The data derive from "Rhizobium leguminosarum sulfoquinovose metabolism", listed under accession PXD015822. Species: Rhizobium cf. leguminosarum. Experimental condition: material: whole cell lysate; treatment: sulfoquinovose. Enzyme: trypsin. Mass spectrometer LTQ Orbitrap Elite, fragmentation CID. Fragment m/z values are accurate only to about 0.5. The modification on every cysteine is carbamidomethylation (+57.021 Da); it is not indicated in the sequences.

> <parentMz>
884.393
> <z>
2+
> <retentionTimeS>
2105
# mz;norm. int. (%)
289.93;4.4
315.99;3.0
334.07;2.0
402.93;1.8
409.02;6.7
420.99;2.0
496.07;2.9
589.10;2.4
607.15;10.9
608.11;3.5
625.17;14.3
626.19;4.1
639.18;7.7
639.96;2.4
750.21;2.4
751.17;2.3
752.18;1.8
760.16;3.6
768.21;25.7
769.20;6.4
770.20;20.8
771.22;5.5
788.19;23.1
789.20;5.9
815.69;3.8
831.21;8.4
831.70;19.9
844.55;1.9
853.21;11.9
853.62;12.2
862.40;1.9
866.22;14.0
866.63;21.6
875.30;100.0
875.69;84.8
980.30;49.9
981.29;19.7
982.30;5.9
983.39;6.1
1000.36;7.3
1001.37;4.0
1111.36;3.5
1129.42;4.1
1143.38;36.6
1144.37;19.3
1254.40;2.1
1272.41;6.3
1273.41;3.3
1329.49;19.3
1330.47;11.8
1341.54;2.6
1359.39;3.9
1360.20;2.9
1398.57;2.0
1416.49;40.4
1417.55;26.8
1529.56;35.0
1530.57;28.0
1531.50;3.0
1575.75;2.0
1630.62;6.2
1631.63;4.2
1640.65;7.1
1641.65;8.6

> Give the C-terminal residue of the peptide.
R, that is, arginine.

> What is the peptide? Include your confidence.
HTISGEYPDETESFR (almost certain, 99%)

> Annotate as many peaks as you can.
mz,ion
409.02,y3
639.18,y5
768.21,y6
980.30,y8
1143.38,y9
1272.41,y10
1329.49,y11
1416.49,y12
1529.56,y13
1630.62,y14
815.69,y14++
496.07,b5
625.17,b6
788.19,b7
1000.36,b9
1129.42,b10
1359.39,b12
750.21,y6-H2O
866.22,y7-NH3
1254.40,y10-H2O
334.07,b3-H2O
420.99,b4-H2O
607.15,b6-H2O
770.20,b7-H2O
1111.36,b10-H2O
1341.54,b12-H2O
760.16,a7
875.30,p-H2O++
626.19,b6 iso1
769.20,y6 iso1
789.20,b7 iso1
981.29,y8 iso1
1001.37,b9 iso1
1144.37,y9 iso1
1273.41,y10 iso1
1330.47,y11 iso1
1360.20,b12 iso1
1417.55,y12 iso1
1530.57,y13 iso1
1631.63,y14 iso1

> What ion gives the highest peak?
The ion p-H2O++ gives the peak at m/z 875.30; it corresponds to the whole peptide after loss of water.

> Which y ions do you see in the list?
y3, y5, y6, y8, y9, y10, y11, y12, y13 and y14.

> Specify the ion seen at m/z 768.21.
The peak at m/z 768.21 belongs to y6, i.e. the last 6 residues (ETESFR), charge 1+.